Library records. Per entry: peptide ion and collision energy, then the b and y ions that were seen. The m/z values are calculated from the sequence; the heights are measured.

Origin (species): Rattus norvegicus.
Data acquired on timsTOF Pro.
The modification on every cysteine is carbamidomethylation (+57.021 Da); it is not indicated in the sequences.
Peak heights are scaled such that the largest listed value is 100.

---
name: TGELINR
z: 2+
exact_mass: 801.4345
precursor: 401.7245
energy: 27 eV
peaks:
  701.3940: 65  # y6
  644.3726: 72  # y5
  515.3300: 56  # y4
  402.2459: 100  # y3
  289.1619: 38  # y2
  288.1190: 55  # b3

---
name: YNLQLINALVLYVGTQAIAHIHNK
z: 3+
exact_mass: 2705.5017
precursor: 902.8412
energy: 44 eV
peaks:
  1094.6337: 55  # y20++
  1038.0917: 61  # y19++
  924.5281: 71  # y17++
  889.0096: 65  # y16++
  726.3913: 70  # y13++
  719.3947: 49  # y6
  511.2987: 81  # y4
  278.1135: 100  # b2

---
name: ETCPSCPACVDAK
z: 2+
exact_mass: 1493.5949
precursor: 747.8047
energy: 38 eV
peaks:
  1348.4966: 38  # b12
  1277.4595: 41  # b11
  1264.5118: 19  # y11
  1104.4812: 100  # y10
  1007.4285: 76  # y9
  920.3964: 68  # y8
  760.3658: 54  # y7
  735.2437: 53  # b6
  592.2759: 44  # y5
  488.1810: 51  # b4
  391.1282: 84  # b3
  333.1768: 34  # y3

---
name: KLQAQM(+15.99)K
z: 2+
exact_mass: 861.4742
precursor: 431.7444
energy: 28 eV
peaks:
  734.3865: 23  # y6
  621.3025: 74  # y5
  569.3406: 51  # b5
  493.2439: 90  # y4
  441.2820: 83  # b4
  422.2068: 76  # y3
  370.2449: 100  # b3
  294.1482: 40  # y2
  242.1863: 66  # b2

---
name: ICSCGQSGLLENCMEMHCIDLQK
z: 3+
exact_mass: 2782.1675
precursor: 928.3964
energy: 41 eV
peaks:
  1335.5490: 43  # y22++
  1319.5719: 12  # b12
  1255.5337: 28  # y21++
  1212.0177: 75  # y20++
  1198.4669: 49  # b20++
  1132.0023: 57  # y19++
  1084.4115: 100  # b18++
  1039.4623: 95  # y17++
  995.9463: 85  # y16++
  967.4355: 74  # y15++
  963.4023: 47  # b9
  913.4560: 64  # y7
  910.8936: 77  # y14++
  793.2968: 22  # b7
  789.8302: 78  # y12++
  776.3971: 30  # y6
  732.8088: 68  # y11++
  706.2647: 68  # b6
  652.7935: 41  # y10++
  521.1847: 55  # b4
  503.2824: 58  # y4
  361.1540: 50  # b3
  274.1220: 98  # b2